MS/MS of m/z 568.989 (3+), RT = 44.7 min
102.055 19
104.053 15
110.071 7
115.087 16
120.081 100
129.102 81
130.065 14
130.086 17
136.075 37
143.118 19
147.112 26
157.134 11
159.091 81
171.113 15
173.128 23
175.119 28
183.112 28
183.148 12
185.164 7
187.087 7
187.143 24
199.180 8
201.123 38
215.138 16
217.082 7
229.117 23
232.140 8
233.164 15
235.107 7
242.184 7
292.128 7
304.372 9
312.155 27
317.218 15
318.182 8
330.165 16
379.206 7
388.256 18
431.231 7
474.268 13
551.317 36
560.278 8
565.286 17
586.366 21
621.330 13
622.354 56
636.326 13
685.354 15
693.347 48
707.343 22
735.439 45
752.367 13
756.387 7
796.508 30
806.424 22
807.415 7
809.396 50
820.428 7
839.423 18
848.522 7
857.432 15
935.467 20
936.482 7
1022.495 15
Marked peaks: y1+ = 147.112, y3+ = 317.218, y4+ = 388.256, y5+ = 551.317, y6+ = 622.354, y7+ = 735.439, y8+ = 848.522, b2+ = 242.184, b7+ = 685.354, b8+ = 756.387, b9+ = 857.432, y1-H2O+ = 129.102, y1-NH3+ = 130.086, b9-H2O+ = 839.423, internal YAG = 292.128, imm(Y) = 136.075
Match: LKGGDVDATLLAYAGLK 99%
Calculated monoisotopic mass: 1703.9458 Da | Residues whose order the peaks leave open: L1-K2, G3-D7, G15-L16

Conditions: Organism(s): Prorocentrum donghaiense. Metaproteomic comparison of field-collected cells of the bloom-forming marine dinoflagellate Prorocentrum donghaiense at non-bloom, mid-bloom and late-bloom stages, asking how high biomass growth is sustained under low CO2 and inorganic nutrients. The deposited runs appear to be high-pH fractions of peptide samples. Protease: trypsin. Tandem mass spectra were obtained on Q Exactive HF by means of HCD fragmentation.